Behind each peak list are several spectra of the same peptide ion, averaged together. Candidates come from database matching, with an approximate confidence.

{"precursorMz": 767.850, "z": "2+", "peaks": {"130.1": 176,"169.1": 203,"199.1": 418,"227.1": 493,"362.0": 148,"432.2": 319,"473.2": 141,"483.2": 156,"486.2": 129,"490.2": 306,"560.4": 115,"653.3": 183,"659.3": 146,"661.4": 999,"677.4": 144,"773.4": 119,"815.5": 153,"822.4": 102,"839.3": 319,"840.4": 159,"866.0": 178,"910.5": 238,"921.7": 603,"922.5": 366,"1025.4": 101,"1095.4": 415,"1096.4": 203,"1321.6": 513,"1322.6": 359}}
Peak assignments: 490.2: y4, 839.3: y6 +YW, 910.5: y7 +A, 1095.4: y9 +AN, 1321.6: y11 +PE, 661.4: y11²⁺, 130.1: y1-NH3, 473.2: y4-NH3, 659.3: y5-NH3, 483.2: a5, 840.4: y6 isotope, 1096.4: y9 isotope, 1322.6: y11 isotope
Putative peptide: NVPEANAYWNNDK (prob. 0.90)
Modified residues: none
Matched intensity: 52%
Cleavages seen: 5 of 12
Order taken from the database: N1-V2, P3-E4, A5-N6, Y8-W9, N10-K13

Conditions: Biological source: Zea mays. The experiment used HCD for fragmentation. Expect fragment mass errors of up to 0.5 m/z.